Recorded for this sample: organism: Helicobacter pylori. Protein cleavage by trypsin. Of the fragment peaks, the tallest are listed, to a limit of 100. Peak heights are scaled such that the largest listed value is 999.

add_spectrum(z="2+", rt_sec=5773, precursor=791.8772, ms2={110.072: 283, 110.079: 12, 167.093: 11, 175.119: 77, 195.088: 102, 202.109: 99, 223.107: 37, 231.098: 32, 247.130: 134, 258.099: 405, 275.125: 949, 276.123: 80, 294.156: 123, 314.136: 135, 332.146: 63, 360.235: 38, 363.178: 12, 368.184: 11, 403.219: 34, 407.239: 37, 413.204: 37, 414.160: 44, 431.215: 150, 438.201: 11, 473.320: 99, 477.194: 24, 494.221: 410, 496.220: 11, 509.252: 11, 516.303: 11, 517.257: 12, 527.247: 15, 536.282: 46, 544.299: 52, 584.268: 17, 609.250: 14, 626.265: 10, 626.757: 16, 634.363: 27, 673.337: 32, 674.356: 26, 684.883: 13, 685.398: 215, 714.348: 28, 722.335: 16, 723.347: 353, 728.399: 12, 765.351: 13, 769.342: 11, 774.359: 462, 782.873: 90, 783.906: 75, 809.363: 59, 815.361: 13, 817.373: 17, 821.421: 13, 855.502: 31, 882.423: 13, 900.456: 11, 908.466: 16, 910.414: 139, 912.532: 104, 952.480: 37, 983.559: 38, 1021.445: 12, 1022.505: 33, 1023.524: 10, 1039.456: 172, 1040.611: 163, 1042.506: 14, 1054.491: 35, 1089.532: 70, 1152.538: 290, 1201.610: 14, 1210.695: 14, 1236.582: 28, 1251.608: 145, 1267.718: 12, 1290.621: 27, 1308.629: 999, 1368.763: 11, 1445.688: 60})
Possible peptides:
#1 HHGVIETSLDMGMR | 99%
Molecular formula: C65H107N21O21S2
Monoisotopic mass: 1581.7392 Da
Error: +0.4 ppm
Share of listed intensity explained: 68%
Bonds covered: 12 of 13
Protein's organism: Helicobacter pylori
Ion assignments:
175.119,y1 +R
363.178,y3 +GM
494.221,y4 +M
609.250,y5 +D
722.335,y6 +L
809.363,y7 +S
910.414,y8 +T
1039.456,y9 +E
1152.538,y10 +I
1251.608,y11 +V
1308.629,y12 +G
1445.688,y13 +H
723.347,y13++
275.125,b2 +HH
332.146,b3 +G
431.215,b4 +V
544.299,b5 +I
673.337,b6 +E
1089.532,b10
477.194,y4-NH3
1021.445,y9-H2O
1290.621,y12-H2O
714.348,y13-H2O++
314.136,b3-H2O
413.204,b4-H2O
247.130,a2
403.219,a4
516.303,a5
782.873,p-H2O++
167.093,int(HG-CO)
195.088,int(HG)
231.098,int(ET)
294.156,int(HGV)
407.239,int(HGVI)
110.072,imm H